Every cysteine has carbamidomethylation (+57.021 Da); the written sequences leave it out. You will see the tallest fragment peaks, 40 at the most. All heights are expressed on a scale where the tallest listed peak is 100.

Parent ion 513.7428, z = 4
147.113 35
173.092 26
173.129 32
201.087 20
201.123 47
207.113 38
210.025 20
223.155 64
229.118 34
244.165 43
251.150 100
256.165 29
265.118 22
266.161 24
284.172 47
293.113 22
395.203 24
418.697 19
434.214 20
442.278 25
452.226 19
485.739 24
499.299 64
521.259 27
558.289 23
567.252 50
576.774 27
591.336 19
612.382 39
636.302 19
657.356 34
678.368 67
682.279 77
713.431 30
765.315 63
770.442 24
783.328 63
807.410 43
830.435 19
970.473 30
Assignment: HLGGSDDTVEAYESGHLHK, 0.99
Modifications: none | Formula: C87H130N26O32 | Calculated mass: 2050.9344 Da | Explained intensity: 71% | Bonds covered: 12 of 18 | Neutral mass: 2050.942 Da | Residues the ladder does not order: H1-L2, G3-S5, V9-E10, G15-L17
Ion assignments:
147.113: y1
173.092: internal-EA-28
173.129: internal-TV-28
201.087: internal-EA
201.123: internal-TV
223.155: a2
229.118: internal-VE
251.150: b2
265.118: internal-YE-28
266.161: y2-18
284.172: y2
293.113: internal-YE
395.203: y7-18^2+
434.214: b5-18
452.226: b5
485.739: y8^2+
521.259: y9^2+
567.252: b6
576.774: y10-18^2+
591.336: y5
678.368: y6
682.279: b7
765.315: b8-18
783.328: b8
807.410: y7
970.473: y8

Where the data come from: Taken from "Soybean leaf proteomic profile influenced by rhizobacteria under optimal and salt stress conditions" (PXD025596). The sample analysed here came from Glycine max. Leaf protein extracted with a plant total protein kit after methanol/acetone washes, tryptic digestion, shotgun LC-MS/MS on Orbitrap, Mascot search against soybean RefSeq. Peptides were produced with trypsin as the protease. Spectra were acquired on Q Exactive HF.